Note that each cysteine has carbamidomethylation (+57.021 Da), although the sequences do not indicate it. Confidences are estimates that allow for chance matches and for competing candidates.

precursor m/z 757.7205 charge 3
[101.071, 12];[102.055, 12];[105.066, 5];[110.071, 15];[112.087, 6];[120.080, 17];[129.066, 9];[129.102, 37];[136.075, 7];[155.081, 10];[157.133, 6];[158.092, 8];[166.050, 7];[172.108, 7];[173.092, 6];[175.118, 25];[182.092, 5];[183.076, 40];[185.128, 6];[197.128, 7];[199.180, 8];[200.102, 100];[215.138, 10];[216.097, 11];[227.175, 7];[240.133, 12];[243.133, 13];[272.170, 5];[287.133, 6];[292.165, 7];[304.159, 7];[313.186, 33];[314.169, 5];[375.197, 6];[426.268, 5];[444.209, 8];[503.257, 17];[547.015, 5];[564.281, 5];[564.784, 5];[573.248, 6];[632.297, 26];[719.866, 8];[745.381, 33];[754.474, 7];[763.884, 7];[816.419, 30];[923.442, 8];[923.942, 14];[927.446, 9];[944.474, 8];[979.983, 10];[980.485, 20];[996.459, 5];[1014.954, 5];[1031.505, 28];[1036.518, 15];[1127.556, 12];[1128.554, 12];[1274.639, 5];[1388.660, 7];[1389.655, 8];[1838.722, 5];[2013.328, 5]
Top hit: AQILEAEKDEISQALEQAER - 0.99
Molecular formula: C95H159N27O37
Calculated mass: 2270.1390 Da
Bonds covered: 14 of 19
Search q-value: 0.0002
Observed mass: 2270.140 Da
Explained peaks: 200.102 is b2, 183.076 is b2-NH3, 313.186 is b3, 745.381 is y6, 816.419 is y7, 1031.505 is y9, 632.297 is y5, 175.118 is y1, 980.485 is y17++ isotope, 503.257 is y4, 1036.518 is y18++, 923.942 is y16++ isotope, 243.133 is int LE, 101.071 is imm. Q, 1128.554 is b10 isotope, 1127.556 is b10, 102.055 is imm. E, 216.097 is int SQ, 979.983 is y17++, 215.138 is int LE-CO, 927.446 is y8-NH3, 944.474 is y8, 199.180 is int IL-CO, 1389.655 is y12 isotope, 923.442 is y16++, 158.092 is y1-NH3, 444.209 is int AEKD, 763.884 is b14++, 172.108 is a2, 1388.660 is y12, 227.175 is int IL, 304.159 is y2, 375.197 is y3, 287.133 is y2-NH3, 112.087 is imm. R-NH3, 157.133 is int AL-CO, 185.128 is int AL, 314.169 is int LEA, 426.268 is b4, 564.784 is b10++ isotope, 182.092 is b2-H2O, 564.281 is b10++

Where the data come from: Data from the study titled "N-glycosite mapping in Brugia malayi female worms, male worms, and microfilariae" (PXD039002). The sample under study is from Brugia malayi. Proteins were proteolysed with trypsin. The mass spectrometer was Q Exactive.